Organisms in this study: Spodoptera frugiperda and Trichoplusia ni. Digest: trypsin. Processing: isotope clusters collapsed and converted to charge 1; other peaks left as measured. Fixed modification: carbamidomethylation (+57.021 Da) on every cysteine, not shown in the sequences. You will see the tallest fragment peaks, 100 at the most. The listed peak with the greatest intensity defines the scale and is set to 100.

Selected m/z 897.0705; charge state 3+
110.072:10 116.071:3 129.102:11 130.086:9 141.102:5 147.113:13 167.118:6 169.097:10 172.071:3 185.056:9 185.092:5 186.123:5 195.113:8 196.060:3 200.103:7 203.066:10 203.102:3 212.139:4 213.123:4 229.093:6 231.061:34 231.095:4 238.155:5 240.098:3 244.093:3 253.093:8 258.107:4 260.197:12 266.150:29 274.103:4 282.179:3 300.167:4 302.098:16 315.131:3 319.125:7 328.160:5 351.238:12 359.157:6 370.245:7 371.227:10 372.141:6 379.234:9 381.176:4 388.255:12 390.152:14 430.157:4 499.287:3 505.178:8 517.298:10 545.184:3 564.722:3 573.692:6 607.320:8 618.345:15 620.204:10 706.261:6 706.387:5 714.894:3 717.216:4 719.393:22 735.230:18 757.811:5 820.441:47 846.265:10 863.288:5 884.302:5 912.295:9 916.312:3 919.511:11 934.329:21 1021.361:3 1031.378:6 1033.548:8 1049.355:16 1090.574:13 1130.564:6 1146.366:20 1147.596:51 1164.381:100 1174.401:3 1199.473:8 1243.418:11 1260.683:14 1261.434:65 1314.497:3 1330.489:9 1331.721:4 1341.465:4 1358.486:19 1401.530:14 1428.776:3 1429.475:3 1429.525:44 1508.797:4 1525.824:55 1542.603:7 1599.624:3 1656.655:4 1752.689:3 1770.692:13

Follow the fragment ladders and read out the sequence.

With a charge of 3+, the precursor at m/z 897.0705 amounts to 2688.190 Da as a neutral molecule.

y ladder (C-terminus first), start = water + proton (19.018):
y1 147.113: +128.095 = K
y2 260.197: +113.084 = L/I
y3 388.255: +128.058 = Q
y4 517.298: +129.043 = E
y5 618.345: +101.047 = T
y6 719.393: +101.048 = T
y7 820.441: +101.048 = T
y8 919.511: +99.070 = V
y9 1033.548: +114.037 = N
y10 1090.574: +57.026 = G
y11 1147.596: +57.022 = G
y12 1260.683: +113.087 = L/I
y13 1331.721: +71.038 = A
y14 1428.776: +97.055 = P
y15 1525.824: +97.048 = P
End of the y ladder to MH+: 1163.37 = a stretch that the mass alone does not identify

Here is the b series, read from the N-terminus and starting from a proton (1.007):
b2 231.061: +230.054 = tentatively D + D
b3 302.098: +71.037 = A
b4 430.157: +128.059 = Q
b5 545.184: +115.027 = D
b(n) 912.295: +367.111 = a stretch that the mass alone does not identify
b(n) 1049.355: +137.060 = H
b(n) 1164.381: +115.026 = D
b(n) 1261.434: +97.053 = P
b(n) 1358.486: +97.052 = P
b(n) 1429.525: +71.039 = A
b(n) 1542.603: +113.078 = L/I
b(n) 1599.624: +57.021 = G
b(n) 1656.655: +57.031 = G
b(n) 1770.692: +114.037 = N

Partial sequence: <gap 230.054>AQD<gap 367.111>HDPPALGGNVTTTEQLK. Read L as L or I.

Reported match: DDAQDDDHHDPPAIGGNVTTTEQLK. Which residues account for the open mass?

Gap 230.054 -> DD (230.054)
Gap 367.111 -> DDH (367.113)
Peptide mass: 2688.190 Da (calculated).

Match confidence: 0.99
What each peak is:
imm. H: 110.072
y(1)-H2O: 129.102
y(1)-NH3: 130.086
int(PA-CO): 141.102
y(1): 147.113
int(PP-CO): 167.118
int(PA): 169.097
int(GN): 172.071
int(TT-H2O): 185.092
int(PP): 195.113
int(AQ): 200.103
a(2): 203.066
int(TT): 203.102
int(GGN): 229.093
b(2): 231.061
int(TE): 231.095
int(EQ-H2O): 240.098
int(QD): 244.093
int(DH): 253.093
int(EQ): 258.107
y(2): 260.197
int(PPA): 266.150
a(3): 274.103
int(PAI): 282.179
b(3): 302.098
int(DAQ): 315.131
int(GGNV): 328.160
int(TEQ): 359.157
y(3)-H2O: 370.245
y(3)-NH3: 371.227
int(PPAI): 379.234
int(DPPA): 381.176
y(3): 388.255
int(DHH): 390.152
b(4): 430.157
y(4)-H2O: 499.287
int(DDHH): 505.178
y(4): 517.298
b(5): 545.184
b(10)-H2O++: 573.692
y(5): 618.345
b(13)-H2O++: 706.261
y(14)++: 714.894
y(6): 719.393
y(7): 820.441
a(8): 884.302
b(8): 912.295
y(8): 919.511
a(9): 1021.361
y(9): 1033.548
b(9): 1049.355
y(10): 1090.574
y(11)-NH3: 1130.564
b(10)-H2O: 1146.366
y(11): 1147.596
b(10): 1164.381
b(11)-H2O: 1243.418
y(12): 1260.683
b(11): 1261.434
a(12): 1330.489
y(13): 1331.721
b(12)-NH3: 1341.465
b(12): 1358.486
a(13): 1401.530
y(14): 1428.776
b(13): 1429.525
y(15)-NH3: 1508.797
y(15): 1525.824
b(14): 1542.603
b(15): 1599.624
b(16): 1656.655
b(17)-H2O: 1752.689
b(17): 1770.692